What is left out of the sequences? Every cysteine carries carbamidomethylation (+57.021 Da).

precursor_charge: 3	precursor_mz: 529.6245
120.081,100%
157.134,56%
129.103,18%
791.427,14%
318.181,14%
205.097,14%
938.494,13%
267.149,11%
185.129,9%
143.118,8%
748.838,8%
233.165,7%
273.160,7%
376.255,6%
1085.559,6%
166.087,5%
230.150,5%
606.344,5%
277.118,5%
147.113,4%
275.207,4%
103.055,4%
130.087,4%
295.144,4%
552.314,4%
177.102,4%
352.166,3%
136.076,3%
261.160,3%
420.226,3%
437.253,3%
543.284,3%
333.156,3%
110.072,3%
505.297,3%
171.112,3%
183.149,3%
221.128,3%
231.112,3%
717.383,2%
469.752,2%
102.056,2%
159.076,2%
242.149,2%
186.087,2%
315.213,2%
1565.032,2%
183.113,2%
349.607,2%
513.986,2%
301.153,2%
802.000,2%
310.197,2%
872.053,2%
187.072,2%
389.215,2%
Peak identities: 147.113 (y1 +K), 275.207 (y2 +K), 376.255 (y3 +T), 505.297 (y4 +E), 606.344 (y5 +T), 791.427 (y7 +GQ), 938.494 (y8 +F), 469.752 (y8^2), 1085.559 (y9 +F), 543.284 (y9^2), 185.129 (b2 +AL), 389.215 (b4 +FG), 129.103 (y1-18), 130.087 (y1-17), 717.383 (y6-17), 157.134 (a2), 143.118 (GL-28 internal), 171.112 (GL internal), 177.102 (FG-28 internal), 186.087 (GQ internal), 205.097 (FG internal), 230.150 (TK internal), 233.165 (LF-28 internal), 261.160 (LF internal), 267.149 (FF-28 internal), 295.144 (FF internal), 318.181 (LFG internal), 333.156 (FGQ internal), 352.166 (FFG internal), 102.056 (imm(E)), 120.081 (imm(F))
Sequence: ALFGLFFGQTETKK
Assignment confidence: 0.99
Elemental formula: C76H115N17O20
Precursor mass error: +0.8 ppm
Share of listed intensity explained: 82%
Neutral mass: 1585.852 Da
Order not shown by the fragments: A1-L2, F3-G4, G8-Q9

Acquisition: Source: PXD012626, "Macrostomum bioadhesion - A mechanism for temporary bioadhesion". Origin (species): Macrostomum lignano. Sample details: strain: DV1. The enzyme used for digestion was trypsin. Precursors were fragmented using HCD; instrument: Q Exactive.